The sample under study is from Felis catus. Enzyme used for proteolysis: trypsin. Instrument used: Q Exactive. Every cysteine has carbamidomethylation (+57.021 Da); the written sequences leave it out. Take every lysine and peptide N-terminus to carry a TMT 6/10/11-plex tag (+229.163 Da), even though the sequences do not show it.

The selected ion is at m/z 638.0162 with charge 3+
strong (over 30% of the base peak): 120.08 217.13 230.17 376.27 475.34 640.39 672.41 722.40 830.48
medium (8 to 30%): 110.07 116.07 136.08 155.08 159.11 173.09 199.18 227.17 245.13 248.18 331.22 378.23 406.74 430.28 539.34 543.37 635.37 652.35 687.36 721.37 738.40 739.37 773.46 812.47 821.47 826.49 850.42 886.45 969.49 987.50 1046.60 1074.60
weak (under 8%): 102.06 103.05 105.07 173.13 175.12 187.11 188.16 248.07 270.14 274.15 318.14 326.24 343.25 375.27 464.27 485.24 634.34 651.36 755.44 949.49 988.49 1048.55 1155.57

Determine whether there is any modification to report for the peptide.
No.

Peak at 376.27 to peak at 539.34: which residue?
Gap of 163.07 observed, consistent with residue mass 163.06 for tyrosine (Y).

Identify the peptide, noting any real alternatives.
{"FTSSSFTVSVTYK": "90%"}

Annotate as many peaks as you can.
F immonium at 120.08 | Y immonium at 136.08 | cleaved tag at 230.17 | y1+ at 376.27 | y2+ at 539.34 | b4-H2O+ at 634.34 | y3+ at 640.39 | b4+ at 652.35 | b5-H2O+ at 721.37 | y5+ at 826.49 | b6+ at 886.45 | b7-H2O+ at 969.49 | b7+ at 987.50

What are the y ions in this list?
y1, y2, y3 and y5.